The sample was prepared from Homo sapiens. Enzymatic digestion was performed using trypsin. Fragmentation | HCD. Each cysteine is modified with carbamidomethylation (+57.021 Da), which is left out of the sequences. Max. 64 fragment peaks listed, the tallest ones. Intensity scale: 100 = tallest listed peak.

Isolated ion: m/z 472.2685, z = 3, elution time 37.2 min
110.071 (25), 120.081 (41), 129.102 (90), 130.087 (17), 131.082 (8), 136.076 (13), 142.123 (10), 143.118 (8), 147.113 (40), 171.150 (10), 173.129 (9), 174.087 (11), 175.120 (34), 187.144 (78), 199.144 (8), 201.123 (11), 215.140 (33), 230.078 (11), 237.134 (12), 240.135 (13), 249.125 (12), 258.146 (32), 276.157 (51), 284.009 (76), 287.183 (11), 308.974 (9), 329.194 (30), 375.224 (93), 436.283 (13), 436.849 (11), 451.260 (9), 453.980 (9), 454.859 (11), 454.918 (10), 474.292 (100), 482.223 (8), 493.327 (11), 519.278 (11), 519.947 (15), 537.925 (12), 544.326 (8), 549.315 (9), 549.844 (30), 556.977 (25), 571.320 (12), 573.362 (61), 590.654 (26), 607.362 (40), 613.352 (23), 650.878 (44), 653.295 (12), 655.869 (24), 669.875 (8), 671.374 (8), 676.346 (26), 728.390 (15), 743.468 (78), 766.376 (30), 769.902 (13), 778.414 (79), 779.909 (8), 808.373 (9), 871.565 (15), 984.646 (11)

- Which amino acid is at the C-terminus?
  Lysine, K.

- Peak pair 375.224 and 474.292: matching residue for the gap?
  The gap amounts to 99.068; the matching residue is valine (V) at residue mass 99.068.

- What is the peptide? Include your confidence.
  NSN(+0.98)NLKGIVVVEK [90%]; NSNN(+0.98)LKGIVVVEK [10%]
The peaks do not settle the modification site.

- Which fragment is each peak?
  y4: 474.292
y3: 375.224
y1-H2O: 129.102
y7: 743.468
y5: 573.362
y2: 276.157
y12^2: 650.878
y1: 147.113
y11^2: 607.362
y2-H2O: 258.146
y10^2: 549.844
y1-NH3: 130.087
y8: 871.565
y8^2: 436.283
a2: 174.087
y5^2: 287.183
y9: 984.646